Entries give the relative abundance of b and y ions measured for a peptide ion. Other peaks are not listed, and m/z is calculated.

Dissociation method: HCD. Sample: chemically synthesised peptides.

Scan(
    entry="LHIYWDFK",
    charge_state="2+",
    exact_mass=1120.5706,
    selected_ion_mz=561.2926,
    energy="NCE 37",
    peaks=[(147.113, 25, "y1"), (251.150, 100, "b2"), (294.181, 53, "y2"), (364.234, 26, "b3"), (409.208, 15, "y3"), (504.751, 4, "y7++"), (527.298, 2, "b4"), (595.287, 12, "y4"), (758.351, 13, "y5"), (828.404, 1, "b6"), (871.435, 8, "y6")]
)

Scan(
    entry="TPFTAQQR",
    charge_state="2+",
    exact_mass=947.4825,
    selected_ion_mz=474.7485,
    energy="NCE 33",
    peaks=[(175.119, 17, "y1"), (199.108, 16, "b2"), (303.178, 7, "y2"), (346.176, 9, "b3"), (424.225, 38, "y7++"), (431.236, 11, "y3"), (502.273, 34, "y4"), (603.321, 100, "y5"), (750.389, 86, "y6"), (847.442, 13, "y7")]
)

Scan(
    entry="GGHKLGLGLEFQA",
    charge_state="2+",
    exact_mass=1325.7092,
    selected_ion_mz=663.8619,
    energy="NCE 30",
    peaks=[(218.114, 31, "y2"), (252.109, 19, "b3"), (365.182, 21, "y3"), (380.204, 20, "b4"), (417.253, 9, "b9++"), (481.775, 61, "b10++"), (493.288, 19, "b5"), (550.310, 12, "b6"), (555.309, 33, "b11++"), (606.840, 7, "y11++"), (619.338, 42, "b12++"), (663.394, 100, "b7"), (720.415, 8, "b8"), (833.499, 24, "b9"), (947.520, 5, "y9"), (962.542, 56, "b10"), (1075.615, 9, "y10"), (1109.610, 34, "b11"), (1212.674, 4, "y11")]
)

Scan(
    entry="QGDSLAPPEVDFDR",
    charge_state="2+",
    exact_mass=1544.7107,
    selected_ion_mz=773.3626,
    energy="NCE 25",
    peaks=[(301.114, 4, "b3"), (437.214, 3, "y3"), (487.733, 15, "y8++"), (501.230, 5, "b5"), (552.241, 2, "y4"), (572.267, 20, "b6"), (651.310, 2, "y5"), (877.405, 6, "y7"), (974.458, 100, "y8"), (1045.495, 22, "y9"), (1158.579, 3, "y10"), (1245.611, 2, "y11")]
)

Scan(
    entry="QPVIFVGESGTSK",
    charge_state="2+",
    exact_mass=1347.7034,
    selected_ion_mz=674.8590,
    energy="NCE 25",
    peaks=[(147.113, 3, "y1"), (226.119, 2, "b2"), (234.145, 6, "y2"), (325.187, 5, "b3"), (335.193, 1, "y3"), (392.214, 4, "y4"), (438.271, 3, "b4"), (456.227, 4, "y9++"), (479.246, 11, "y5"), (512.769, 5, "y10++"), (608.289, 6, "y6"), (610.830, 5, "y12++"), (665.310, 99, "y7"), (684.408, 2, "b6"), (764.378, 79, "y8"), (911.447, 100, "y9"), (1024.531, 20, "y10"), (1123.599, 14, "y11")]
)

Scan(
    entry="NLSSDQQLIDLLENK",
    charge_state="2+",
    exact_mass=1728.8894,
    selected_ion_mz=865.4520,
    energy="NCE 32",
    peaks=[(147.113, 23, "y1"), (228.134, 90, "b2"), (261.156, 61, "y2"), (315.166, 55, "b3"), (390.198, 45, "y3"), (503.282, 49, "y4"), (517.225, 10, "b5"), (616.366, 56, "y5"), (731.393, 100, "y6"), (773.342, 16, "b7"), (844.477, 80, "y7"), (886.427, 15, "b8"), (957.562, 72, "y8"), (1085.620, 26, "y9"), (1213.679, 16, "y10"), (1227.622, 7, "b11"), (1328.706, 23, "y11"), (1415.738, 56, "y12"), (1502.770, 55, "y13")]
)

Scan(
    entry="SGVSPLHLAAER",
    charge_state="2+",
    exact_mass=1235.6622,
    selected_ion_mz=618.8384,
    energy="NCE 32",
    peaks=[(145.061, 5, "b2"), (175.119, 19, "y1"), (244.129, 41, "b3"), (304.162, 4, "y2"), (331.161, 24, "b4"), (348.693, 44, "y6++"), (375.199, 11, "y3"), (405.235, 10, "y7++"), (428.214, 6, "b5"), (446.236, 37, "y4"), (453.761, 76, "y8++"), (497.277, 80, "y9++"), (541.298, 3, "b6"), (546.812, 7, "y10++"), (559.320, 50, "y5"), (575.322, 8, "y11++"), (678.357, 8, "b7"), (696.379, 56, "y6"), (791.441, 6, "b8"), (809.463, 19, "y7"), (862.478, 3, "b9"), (906.516, 100, "y8"), (933.515, 2, "b10"), (993.548, 39, "y9"), (1062.558, 2, "b11"), (1092.616, 2, "y10")]
)

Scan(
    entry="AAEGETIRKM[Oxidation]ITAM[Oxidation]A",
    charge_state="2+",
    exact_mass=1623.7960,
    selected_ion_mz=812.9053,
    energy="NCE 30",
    peaks=[(143.081, 52, "b2"), (237.090, 100, "y2"), (272.124, 21, "b3"), (308.127, 58, "y3"), (329.146, 19, "b4"), (409.175, 35, "y4"), (458.188, 16, "b5"), (522.259, 21, "y5"), (552.279, 10, "b10++"), (584.315, 18, "y10++"), (608.821, 16, "b11++"), (659.345, 33, "b12++"), (677.347, 45, "y12++"), (694.864, 53, "b13++"), (741.868, 26, "y13++"), (768.381, 44, "b14++"), (777.387, 62, "y14++"), (828.421, 25, "b8"), (953.491, 12, "y8"), (956.516, 44, "b9"), (1167.622, 14, "y10"), (1216.635, 34, "b11"), (1296.665, 8, "y11"), (1317.683, 19, "b12"), (1388.720, 17, "b13")]
)

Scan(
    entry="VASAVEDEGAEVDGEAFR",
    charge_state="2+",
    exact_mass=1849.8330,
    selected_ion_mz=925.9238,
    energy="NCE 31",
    peaks=[(171.113, 28, "b2"), (175.119, 13, "y1"), (258.145, 44, "b3"), (322.187, 11, "y2"), (329.182, 70, "b4"), (393.224, 26, "y3"), (428.250, 20, "b5"), (522.267, 4, "y4"), (557.293, 5, "b6"), (579.289, 83, "y5"), (672.320, 8, "b7"), (694.315, 48, "y6"), (712.302, 4, "y13++"), (793.384, 41, "y7"), (801.362, 4, "b8"), (858.384, 4, "b9"), (922.427, 48, "y8"), (929.421, 2, "b10"), (993.464, 28, "y9"), (1050.485, 100, "y10"), (1058.464, 3, "b11"), (1179.528, 47, "y11"), (1294.555, 63, "y12"), (1423.597, 75, "y13"), (1522.666, 21, "y14"), (1593.703, 2, "y15"), (1680.735, 3, "y16")]
)

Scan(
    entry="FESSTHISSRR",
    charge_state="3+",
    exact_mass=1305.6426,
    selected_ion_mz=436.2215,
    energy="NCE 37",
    peaks=[(175.119, 100, "y1"), (277.118, 13, "b2"), (309.688, 8, "y5++"), (378.217, 27, "y6++"), (428.741, 18, "y7++"), (472.257, 19, "y8++"), (505.284, 15, "y4"), (515.773, 93, "y9++"), (580.294, 42, "y10++"), (618.368, 12, "y5"), (755.427, 5, "y6")]
)

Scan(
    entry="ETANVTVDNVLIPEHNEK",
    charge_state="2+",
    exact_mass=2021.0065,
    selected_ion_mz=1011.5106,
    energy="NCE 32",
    peaks=[(147.113, 2, "y1"), (231.098, 2, "b2"), (302.135, 1, "b3"), (390.198, 5, "y3"), (416.178, 8, "b4"), (515.246, 7, "b5"), (527.257, 13, "y4"), (616.294, 3, "b6"), (656.300, 2, "y5"), (715.362, 2, "b7"), (753.353, 100, "y6"), (830.389, 1, "b8"), (866.437, 13, "y7"), (944.432, 3, "b9"), (979.521, 11, "y8"), (1043.500, 5, "b10"), (1078.589, 6, "y9"), (1156.584, 2, "b11"), (1192.632, 5, "y10"), (1307.659, 10, "y11"), (1406.727, 5, "y12"), (1507.775, 11, "y13"), (1606.844, 1, "y14")]
)

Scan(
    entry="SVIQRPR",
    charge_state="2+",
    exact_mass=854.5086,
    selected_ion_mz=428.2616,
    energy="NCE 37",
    peaks=[(175.119, 56, "y1"), (187.108, 100, "b2"), (272.172, 85, "y2"), (278.669, 12, "y4++"), (300.192, 10, "b3"), (335.211, 58, "y5++"), (384.746, 27, "y6++"), (556.331, 42, "y4"), (584.352, 17, "b5"), (669.415, 60, "y5"), (681.404, 8, "b6")]
)

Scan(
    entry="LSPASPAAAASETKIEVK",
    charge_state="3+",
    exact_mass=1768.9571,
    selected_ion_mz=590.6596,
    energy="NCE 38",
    peaks=[(147.113, 67, "y1"), (201.123, 54, "b2"), (246.181, 81, "y2"), (359.229, 15, "y6++"), (375.224, 26, "y3"), (467.266, 28, "y8++"), (488.308, 35, "y4"), (502.785, 11, "y9++"), (538.303, 24, "y10++"), (573.822, 31, "y11++"), (609.340, 24, "y12++"), (616.403, 26, "y5"), (657.867, 100, "y13++"), (701.383, 54, "y14++"), (717.451, 54, "y6"), (736.901, 24, "y15++"), (785.428, 54, "y16++"), (812.433, 4, "b17++"), (846.493, 37, "y7"), (933.525, 91, "y8"), (1004.562, 93, "y9"), (1075.599, 78, "y10"), (1146.636, 57, "y11"), (1217.674, 30, "y12"), (1314.726, 28, "y13"), (1401.758, 4, "y14")]
)